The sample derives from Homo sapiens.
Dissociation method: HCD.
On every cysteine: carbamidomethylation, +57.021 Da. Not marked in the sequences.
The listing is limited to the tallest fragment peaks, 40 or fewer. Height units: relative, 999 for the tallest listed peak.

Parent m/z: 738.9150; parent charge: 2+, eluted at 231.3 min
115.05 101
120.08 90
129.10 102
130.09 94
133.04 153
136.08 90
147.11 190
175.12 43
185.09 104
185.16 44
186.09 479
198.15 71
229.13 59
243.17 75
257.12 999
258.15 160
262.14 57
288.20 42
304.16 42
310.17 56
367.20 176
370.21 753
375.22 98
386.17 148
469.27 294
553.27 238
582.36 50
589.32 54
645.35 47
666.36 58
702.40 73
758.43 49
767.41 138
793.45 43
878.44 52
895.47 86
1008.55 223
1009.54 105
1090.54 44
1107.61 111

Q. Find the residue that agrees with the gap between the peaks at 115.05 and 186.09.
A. Spacing 71.04 -> alanine (A), residue mass 71.04.

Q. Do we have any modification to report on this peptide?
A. Yes, it has carbamylation on the N-terminus.

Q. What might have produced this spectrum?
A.
1. (carb)-AAALVLQTIWGYK (prob. 99%)

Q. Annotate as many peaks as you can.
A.
* 257.12 = b3
* 370.21 = b4
* 186.09 = b2
* 469.27 = b5
* 553.27 = y4
* 1008.55 = y8
* 147.11 = y1
* 367.20 = y3
* 767.41 = y6
* 1107.61 = y9
* 129.10 = y1-H2O
* 115.05 = b1
* 130.09 = y1-NH3
* 136.08 = imm Y
* 895.47 = y7
* 229.13 = a3
* 666.36 = y5
* 310.17 = y2
* 878.44 = y7-NH3
* 582.36 = b6
* 793.45 = b8-H2O

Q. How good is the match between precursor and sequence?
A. m/z (calc) = 738.9141; error = +1.2 ppm.

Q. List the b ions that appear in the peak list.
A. b1, b2, b3, b4, b5 and b6.

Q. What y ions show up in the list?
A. y1, y2, y3, y4, y5, y6, y7, y8 and y9.

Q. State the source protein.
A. Catenin delta-1 (CTNND1, O60716), residues 821 to 833.